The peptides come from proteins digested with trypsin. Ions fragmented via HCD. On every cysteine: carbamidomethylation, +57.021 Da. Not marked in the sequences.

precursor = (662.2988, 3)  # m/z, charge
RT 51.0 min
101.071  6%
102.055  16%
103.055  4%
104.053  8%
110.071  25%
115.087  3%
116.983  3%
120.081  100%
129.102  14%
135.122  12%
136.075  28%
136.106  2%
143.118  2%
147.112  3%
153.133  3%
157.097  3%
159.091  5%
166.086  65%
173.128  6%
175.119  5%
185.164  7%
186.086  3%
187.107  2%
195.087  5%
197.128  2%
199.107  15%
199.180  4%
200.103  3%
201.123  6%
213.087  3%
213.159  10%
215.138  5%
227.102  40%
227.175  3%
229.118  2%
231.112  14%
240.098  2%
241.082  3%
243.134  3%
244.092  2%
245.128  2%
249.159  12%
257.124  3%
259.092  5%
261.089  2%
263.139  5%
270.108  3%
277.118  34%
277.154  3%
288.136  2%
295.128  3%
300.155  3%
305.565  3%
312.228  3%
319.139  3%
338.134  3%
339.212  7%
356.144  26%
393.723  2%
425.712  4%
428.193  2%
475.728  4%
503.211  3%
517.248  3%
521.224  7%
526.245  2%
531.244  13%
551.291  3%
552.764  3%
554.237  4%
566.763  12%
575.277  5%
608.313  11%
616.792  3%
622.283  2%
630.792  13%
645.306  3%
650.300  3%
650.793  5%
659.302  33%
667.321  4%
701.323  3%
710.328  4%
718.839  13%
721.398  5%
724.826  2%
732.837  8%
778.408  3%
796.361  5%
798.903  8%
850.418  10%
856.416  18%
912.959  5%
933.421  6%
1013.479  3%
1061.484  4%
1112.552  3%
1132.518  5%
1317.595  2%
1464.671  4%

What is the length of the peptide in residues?
Residues: 17.

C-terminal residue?
Phenylalanine, written F.

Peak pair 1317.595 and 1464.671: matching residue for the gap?
Gap 147.076: phenylalanine (F), residue mass 147.068.

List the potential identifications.
GVMEHLEHQAQGFPEEF (high, 99%)

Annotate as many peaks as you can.
101.071 (Imm-Q); 102.055 (Imm-E); 104.053 (Imm-M); 110.071 (Imm-H); 120.081 (Imm-F); 129.102 (a2); 157.097 (b2); 166.086 (y1); 186.086 (int QG); 199.107 (int PE-CO); 200.103 (int QA); 215.138 (int LE-CO); 227.102 (int PE); 241.082 (int EE-H2O); 243.134 (int LE); 245.128 (int FP); 257.124 (int AQG); 259.092 (int EE); 261.089 (int ME); 277.118 (y2-H2O); 288.136 (b3); 295.128 (y2); 338.134 (int PEE-H2O); 356.144 (int PEE); 503.211 (y4-H2O); 517.248 (int HLEH); 521.224 (y4); 526.245 (a5); 531.244 (b9^2); 554.237 (b5); 566.763 (b10^2); 622.283 (b11-NH3^2); 630.792 (b11^2); 650.300 (b12-H2O^2); 650.793 (b12-NH3^2); 659.302 (b12^2); 667.321 (b6); 732.837 (b13^2); 796.361 (b7); 933.421 (b8); 1061.484 (b9); 1132.518 (b10); 1317.595 (b12); 1464.671 (b13)

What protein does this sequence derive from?
Spectrin beta chain, erythrocytic (Sptb, P15508), residues 789 to 805.